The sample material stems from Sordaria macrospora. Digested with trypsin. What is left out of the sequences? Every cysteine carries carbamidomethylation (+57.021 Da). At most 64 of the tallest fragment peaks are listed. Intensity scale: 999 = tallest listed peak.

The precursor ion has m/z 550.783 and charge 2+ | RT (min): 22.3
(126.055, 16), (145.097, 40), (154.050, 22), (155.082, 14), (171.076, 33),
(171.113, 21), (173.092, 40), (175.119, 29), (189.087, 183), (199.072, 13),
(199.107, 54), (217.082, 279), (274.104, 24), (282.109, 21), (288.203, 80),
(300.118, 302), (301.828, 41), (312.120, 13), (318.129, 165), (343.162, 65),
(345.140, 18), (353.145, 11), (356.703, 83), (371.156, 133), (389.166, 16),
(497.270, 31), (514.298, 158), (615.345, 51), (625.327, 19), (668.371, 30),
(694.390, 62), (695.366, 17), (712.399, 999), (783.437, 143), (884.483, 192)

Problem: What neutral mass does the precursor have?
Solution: 1099.551 Da; that is (m/z − 1.00728) times 2.

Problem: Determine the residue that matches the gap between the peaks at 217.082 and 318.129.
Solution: Observed 101.047, residue mass 101.048, matched to threonine (T).

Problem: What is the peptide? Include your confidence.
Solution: SETAPTPELR
Estimated probability: 99%

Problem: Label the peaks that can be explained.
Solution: 145.097: int(TA-CO); 155.082: int(TA-H2O); 171.113: int(PT-CO); 173.092: int(TA); 175.119: y1; 189.087: a2; 199.072: b2-H2O; 199.107: int(PT); 217.082: b2; 288.203: y2; 300.118: b3-H2O; 318.129: b3; 356.703: y6^2; 371.156: b4-H2O; 389.166: b4; 497.270: y4-NH3; 514.298: y4; 615.345: y5; 694.390: y6-H2O; 695.366: y6-NH3; 712.399: y6; 783.437: y7; 884.483: y8